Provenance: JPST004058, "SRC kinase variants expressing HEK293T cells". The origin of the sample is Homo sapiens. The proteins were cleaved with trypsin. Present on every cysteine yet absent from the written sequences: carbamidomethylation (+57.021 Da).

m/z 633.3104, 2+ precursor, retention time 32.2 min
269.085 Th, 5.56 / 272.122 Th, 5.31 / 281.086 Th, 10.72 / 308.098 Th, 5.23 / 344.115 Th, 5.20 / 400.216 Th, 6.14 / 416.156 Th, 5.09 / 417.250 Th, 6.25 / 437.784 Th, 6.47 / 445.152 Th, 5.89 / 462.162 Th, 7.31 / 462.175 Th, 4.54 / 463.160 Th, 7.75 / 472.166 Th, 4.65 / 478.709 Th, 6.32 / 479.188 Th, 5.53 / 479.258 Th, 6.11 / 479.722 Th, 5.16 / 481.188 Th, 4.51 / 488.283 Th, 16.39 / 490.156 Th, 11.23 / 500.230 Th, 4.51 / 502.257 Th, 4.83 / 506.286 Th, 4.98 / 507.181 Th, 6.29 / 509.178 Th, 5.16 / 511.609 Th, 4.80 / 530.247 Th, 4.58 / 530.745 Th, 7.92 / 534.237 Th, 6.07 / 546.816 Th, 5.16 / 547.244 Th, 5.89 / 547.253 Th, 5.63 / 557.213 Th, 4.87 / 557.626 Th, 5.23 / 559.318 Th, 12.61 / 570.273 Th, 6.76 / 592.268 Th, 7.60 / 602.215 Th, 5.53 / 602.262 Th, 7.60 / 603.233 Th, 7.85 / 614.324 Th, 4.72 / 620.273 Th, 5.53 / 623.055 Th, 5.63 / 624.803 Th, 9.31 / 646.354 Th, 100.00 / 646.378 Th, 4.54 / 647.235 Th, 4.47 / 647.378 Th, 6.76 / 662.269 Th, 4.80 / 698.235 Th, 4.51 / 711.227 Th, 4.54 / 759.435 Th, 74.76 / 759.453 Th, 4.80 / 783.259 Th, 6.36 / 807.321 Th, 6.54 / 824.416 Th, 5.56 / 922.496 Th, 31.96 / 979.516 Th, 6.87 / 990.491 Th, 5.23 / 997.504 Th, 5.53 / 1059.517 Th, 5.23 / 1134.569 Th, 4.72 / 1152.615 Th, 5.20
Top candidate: DGNGYISAAELR (confidence 99%)
Mods: none
Theoretical neutral mass: 1264.6048 Da
Cleavages seen: 7 of 11
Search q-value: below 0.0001
Measured neutral mass: 1264.606 Da
Order not fixed by the main ion series: D1-N3, E10-R12
Ion assignments:
417.25  y3 +ELR
488.28  y4 +A
559.32  y5 +A
646.35  y6 +S
759.44  y7 +I
922.50  y8 +Y
979.52  y9 +G
344.12  b4
507.18  b5 +Y
620.27  b6 +I
400.22  y3-NH3
269.09  b3-H2O
490.16  b5-NH3
602.26  b6-H2O
603.23  b6-NH3
479.19  a5
592.27  a6
624.80  p-NH3++
272.12  internal AAE